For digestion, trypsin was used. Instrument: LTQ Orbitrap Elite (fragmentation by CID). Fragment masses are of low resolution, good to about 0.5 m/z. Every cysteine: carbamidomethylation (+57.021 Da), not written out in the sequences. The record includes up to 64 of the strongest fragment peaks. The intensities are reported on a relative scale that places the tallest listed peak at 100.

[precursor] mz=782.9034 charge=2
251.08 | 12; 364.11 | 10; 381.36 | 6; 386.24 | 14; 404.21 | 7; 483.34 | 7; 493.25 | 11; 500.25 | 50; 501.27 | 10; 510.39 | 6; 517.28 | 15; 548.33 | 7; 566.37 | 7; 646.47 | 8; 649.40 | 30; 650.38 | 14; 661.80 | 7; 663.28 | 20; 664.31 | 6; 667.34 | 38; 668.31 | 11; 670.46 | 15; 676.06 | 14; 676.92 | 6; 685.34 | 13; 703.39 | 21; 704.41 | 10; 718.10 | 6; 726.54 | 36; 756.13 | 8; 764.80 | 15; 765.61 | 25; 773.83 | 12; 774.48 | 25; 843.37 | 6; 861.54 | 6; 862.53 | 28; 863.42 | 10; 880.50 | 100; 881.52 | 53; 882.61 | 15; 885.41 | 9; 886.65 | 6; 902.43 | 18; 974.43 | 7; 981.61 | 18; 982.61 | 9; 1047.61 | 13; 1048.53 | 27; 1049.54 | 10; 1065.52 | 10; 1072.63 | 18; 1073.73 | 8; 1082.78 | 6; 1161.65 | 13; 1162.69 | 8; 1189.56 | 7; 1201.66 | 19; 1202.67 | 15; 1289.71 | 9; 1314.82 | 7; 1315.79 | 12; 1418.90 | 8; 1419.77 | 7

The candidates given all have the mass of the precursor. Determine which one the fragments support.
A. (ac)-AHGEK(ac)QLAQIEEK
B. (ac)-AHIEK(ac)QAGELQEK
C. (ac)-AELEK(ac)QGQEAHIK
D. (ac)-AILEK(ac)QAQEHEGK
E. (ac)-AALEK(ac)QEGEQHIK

Choice B, (ac)-AHIEK(ac)QAGELQEK. Matches (b and y ions) = 7 for A, 19 for B, 3 for C, 5 for D and 2 for E.

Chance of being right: 0.99
What each peak is: 251.08 [b2], 364.11 [b3], 386.24 [y3-H2O], 404.21 [y3], 493.25 [b4], 500.25 [y4-NH3], 501.27 [y4-NH3 M+1], 517.28 [y4], 663.28 [b5], 664.31 [b5 M+1], 685.34 [y6-H2O], 703.39 [y6], 704.41 [y6 M+1], 726.54 [y12++], 773.83 [precursor-H2O++], 774.48 [y7], 862.53 [b7], 863.42 [b7 M+1], 885.41 [y8-NH3], 902.43 [y8 or b8-NH3], 1048.53 [b9], 1049.54 [b9 M+1], 1072.63 [y9], 1073.73 [y9 M+1], 1161.65 [b10], 1162.69 [b10 M+1], 1201.66 [y10], 1202.67 [y10 M+1], 1289.71 [b11], 1314.82 [y11], 1418.90 [b12], 1419.77 [b12 M+1]